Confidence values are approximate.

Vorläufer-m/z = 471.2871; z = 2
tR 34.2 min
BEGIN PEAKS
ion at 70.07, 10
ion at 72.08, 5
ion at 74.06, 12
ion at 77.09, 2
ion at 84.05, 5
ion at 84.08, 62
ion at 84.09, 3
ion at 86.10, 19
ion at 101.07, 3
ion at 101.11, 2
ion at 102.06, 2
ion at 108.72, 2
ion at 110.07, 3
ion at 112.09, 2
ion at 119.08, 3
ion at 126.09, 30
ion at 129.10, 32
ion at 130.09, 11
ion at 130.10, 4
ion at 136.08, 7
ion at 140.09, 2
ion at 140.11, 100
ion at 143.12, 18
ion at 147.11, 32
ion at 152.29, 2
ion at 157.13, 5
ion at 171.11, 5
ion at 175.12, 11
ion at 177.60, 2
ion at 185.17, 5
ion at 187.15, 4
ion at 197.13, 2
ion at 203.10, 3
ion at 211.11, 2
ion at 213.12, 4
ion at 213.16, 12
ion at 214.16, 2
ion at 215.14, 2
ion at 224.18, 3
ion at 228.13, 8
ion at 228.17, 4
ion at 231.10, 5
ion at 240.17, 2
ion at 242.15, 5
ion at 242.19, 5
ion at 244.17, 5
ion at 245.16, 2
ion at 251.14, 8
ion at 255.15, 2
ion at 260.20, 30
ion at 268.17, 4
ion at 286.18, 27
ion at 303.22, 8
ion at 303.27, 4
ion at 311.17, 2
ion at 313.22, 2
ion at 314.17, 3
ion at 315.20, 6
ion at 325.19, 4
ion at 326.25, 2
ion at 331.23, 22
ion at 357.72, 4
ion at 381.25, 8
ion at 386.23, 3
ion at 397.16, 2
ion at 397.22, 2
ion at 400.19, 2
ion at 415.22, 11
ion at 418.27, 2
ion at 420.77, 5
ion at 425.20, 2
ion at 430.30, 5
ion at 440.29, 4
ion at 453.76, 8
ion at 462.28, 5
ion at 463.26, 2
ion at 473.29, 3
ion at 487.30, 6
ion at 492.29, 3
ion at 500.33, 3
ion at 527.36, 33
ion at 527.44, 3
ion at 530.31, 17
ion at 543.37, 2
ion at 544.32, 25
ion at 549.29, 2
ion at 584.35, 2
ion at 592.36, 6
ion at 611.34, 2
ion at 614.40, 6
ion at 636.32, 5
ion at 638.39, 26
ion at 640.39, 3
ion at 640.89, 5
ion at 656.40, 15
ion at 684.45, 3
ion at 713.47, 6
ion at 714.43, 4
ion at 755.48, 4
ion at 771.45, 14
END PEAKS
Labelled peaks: {"y1 +K": 147.11, "y2 +K(prop)": 331.23, "y3 +V": 430.30, "y4 +P": 527.36, "y5 +E": 656.40, "y6++ +K(prop)": 420.77, "b2 +TK(prop)": 286.18, "b3 +E": 415.22, "b5 +PV": 611.34, "y1-H2O": 129.10, "y1-NH3": 130.09, "y2-H2O": 313.22, "y5-H2O": 638.39, "b2-H2O": 268.17, "a1": 74.06, "precursor-H2O++": 462.28, "int(PVK(prop))": 381.25, "Imm-P": 70.07, "Imm-V": 72.08, "Imm-E-H2O": 84.05, "Imm-K-NH3": 84.08, "Imm-K": 101.11, "Imm-E": 102.06}
Interpretation: TK(prop)EPVK(prop)K (confidence 0.90)
Theoretical neutral mass: 940.5593 Da; Explained intensity: 40%; Bond coverage: 6 of 6; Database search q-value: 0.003; Source protein: Heterogeneous nuclear ribonucleoprotein D0 (HNRNPD, Q14103); Position in protein: 177-183; Precursor neutral mass: 940.560 Da; Order taken from the database: none

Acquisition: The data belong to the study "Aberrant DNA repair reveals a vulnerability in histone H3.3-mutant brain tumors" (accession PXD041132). This sample is of Homo sapiens origin. Recorded for this sample: strain: U2OS; material: cells (histone gel bands from total extract). The peptides come from proteins digested with trypsin. The measurements used Q Exactive HF as the mass spectrometer and HCD for fragmentation.